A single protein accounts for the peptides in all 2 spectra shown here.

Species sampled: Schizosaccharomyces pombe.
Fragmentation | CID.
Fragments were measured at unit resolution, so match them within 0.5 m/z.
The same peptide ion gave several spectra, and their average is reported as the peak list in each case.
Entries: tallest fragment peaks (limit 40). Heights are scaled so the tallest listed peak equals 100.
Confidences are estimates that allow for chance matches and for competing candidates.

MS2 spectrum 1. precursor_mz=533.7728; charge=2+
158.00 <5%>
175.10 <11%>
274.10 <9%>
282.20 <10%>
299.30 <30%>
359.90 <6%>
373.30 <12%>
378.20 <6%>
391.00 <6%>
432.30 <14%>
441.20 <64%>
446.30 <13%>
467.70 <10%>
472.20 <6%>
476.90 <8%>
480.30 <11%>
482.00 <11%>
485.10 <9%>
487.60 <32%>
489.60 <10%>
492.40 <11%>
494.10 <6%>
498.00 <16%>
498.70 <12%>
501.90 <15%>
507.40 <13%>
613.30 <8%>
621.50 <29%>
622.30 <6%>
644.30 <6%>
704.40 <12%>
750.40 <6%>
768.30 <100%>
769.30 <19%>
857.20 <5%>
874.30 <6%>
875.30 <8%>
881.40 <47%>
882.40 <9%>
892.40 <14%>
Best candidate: NAIM[Oxidation]TM[Oxidation]VVR - firm
Explained peaks: [(175.10, "y1"), (274.10, "y2"), (282.20, "b3-NH3"), (299.30, "b3"), (373.30, "y3"), (441.20, "y7²⁺"), (446.30, "b4"), (476.90, "y8²⁺"), (621.50, "y5"), (750.40, "y6-H2O"), (768.30, "y6"), (769.30, "y6 iso1"), (874.30, "b8-H2O"), (875.30, "b8-NH3"), (881.40, "y7"), (882.40, "y7 iso1"), (892.40, "b8")]

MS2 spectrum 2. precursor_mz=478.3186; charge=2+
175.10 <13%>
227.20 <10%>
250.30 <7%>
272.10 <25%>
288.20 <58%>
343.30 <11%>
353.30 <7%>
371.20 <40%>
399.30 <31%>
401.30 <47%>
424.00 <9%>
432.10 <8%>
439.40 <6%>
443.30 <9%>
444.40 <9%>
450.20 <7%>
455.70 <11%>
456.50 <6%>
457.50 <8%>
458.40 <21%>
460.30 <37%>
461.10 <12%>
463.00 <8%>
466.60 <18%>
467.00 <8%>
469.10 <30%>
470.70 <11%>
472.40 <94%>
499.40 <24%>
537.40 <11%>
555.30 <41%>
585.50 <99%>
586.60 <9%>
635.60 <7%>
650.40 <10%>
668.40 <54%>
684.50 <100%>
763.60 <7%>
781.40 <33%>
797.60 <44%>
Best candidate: SAIVLALLR - firm
Explained peaks: [(175.10, "y1"), (272.10, "b3"), (288.20, "y2"), (353.30, "b4-H2O"), (371.20, "b4"), (399.30, "y7²⁺"), (401.30, "y3"), (469.10, "p-H2O²⁺"), (472.40, "y4"), (537.40, "b6-H2O"), (555.30, "b6"), (585.50, "y5"), (586.60, "y5 iso1"), (650.40, "b7-H2O"), (668.40, "b7"), (684.50, "y6"), (763.60, "b8-H2O"), (781.40, "b8"), (797.60, "y7")]

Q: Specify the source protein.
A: Translation initiation factor eIF2B subunit epsilon (tif225, P56287).

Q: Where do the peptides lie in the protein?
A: NAIMTMVVR (152-160), SAIVLALLR (555-563).

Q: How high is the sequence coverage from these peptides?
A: Of 678 residues, they cover 18 (3%).